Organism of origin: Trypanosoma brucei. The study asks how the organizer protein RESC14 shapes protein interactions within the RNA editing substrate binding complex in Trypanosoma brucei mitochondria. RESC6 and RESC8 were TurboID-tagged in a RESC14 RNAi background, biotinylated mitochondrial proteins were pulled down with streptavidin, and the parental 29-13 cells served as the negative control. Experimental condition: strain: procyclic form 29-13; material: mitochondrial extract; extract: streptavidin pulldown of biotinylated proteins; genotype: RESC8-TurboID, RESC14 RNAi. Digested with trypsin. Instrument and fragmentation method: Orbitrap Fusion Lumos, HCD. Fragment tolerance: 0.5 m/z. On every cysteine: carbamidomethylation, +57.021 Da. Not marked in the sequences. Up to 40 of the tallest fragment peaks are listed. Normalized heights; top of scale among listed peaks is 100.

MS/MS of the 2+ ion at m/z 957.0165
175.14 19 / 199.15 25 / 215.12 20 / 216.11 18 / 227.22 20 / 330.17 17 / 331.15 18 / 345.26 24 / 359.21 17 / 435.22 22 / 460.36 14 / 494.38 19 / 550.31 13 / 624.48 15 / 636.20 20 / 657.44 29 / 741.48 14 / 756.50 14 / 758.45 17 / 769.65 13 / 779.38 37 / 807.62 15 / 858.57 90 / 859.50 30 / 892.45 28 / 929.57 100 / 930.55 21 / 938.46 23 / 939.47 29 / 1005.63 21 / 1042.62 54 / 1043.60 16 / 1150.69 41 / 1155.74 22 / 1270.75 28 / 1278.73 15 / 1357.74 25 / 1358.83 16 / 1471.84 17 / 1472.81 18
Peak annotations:
m/z 175.14: y1 +R
m/z 345.26: y3 +AV
m/z 460.36: y4 +D
m/z 858.57: y8
m/z 929.57: y9 +A
m/z 1042.62: y10 +I
m/z 1155.74: y11 +L
m/z 1270.75: y12 +D
m/z 636.20: y12^2+
m/z 1357.74: y13 +S
m/z 1471.84: y14 +N
m/z 227.22: b2 +II
m/z 758.45: b7
m/z 741.48: b7-17
m/z 199.15: a2
m/z 859.50: y8 isotope
m/z 930.55: y9 isotope
m/z 1043.60: y10 isotope
m/z 1358.83: y13 isotope
m/z 1472.81: y14 isotope
Proposed sequence: IISQNSDLIAPMAVDAVR (prob. 0.99)
PTMs: none
Precursor mass error: +5.0 ppm
Explained intensity: 58%
Species: Trypanosoma brucei
Precursor neutral mass: 1912.018 Da